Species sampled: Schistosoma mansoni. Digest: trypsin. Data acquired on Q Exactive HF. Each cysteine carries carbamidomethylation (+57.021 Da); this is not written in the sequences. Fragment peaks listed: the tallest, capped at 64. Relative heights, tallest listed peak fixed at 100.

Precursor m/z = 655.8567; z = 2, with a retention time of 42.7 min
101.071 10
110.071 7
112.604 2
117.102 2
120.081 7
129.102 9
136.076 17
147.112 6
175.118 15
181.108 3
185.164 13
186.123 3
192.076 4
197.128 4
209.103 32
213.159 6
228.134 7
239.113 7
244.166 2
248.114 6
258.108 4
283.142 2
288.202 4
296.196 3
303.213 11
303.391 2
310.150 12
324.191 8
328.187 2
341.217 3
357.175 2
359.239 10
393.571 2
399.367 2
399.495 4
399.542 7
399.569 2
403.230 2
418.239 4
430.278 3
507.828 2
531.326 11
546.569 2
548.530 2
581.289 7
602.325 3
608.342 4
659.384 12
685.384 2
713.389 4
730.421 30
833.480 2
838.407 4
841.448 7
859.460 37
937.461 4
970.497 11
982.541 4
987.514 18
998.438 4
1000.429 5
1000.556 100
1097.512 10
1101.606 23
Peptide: [Gln->pyro-Glu]-QLVQEAQLDRK 0.99
Molecular formula: C56H95N17O19
Theoretical neutral mass: 1309.6990 Da
Matched intensity: 36%
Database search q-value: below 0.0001
Fragment assignments:
101.071 → Q immonium
129.102 → y1-H2O
147.112 → y1
197.128 → a2
296.196 → a3
303.213 → y2
324.191 → b3
341.217 → int LVQ
357.175 → int VQE
418.239 → y3
531.326 → y4
581.289 → b5
659.384 → y5
713.389 → y6-NH3
730.421 → y6
841.448 → y7-H2O
859.460 → y7
970.497 → y8-NH3
987.514 → y8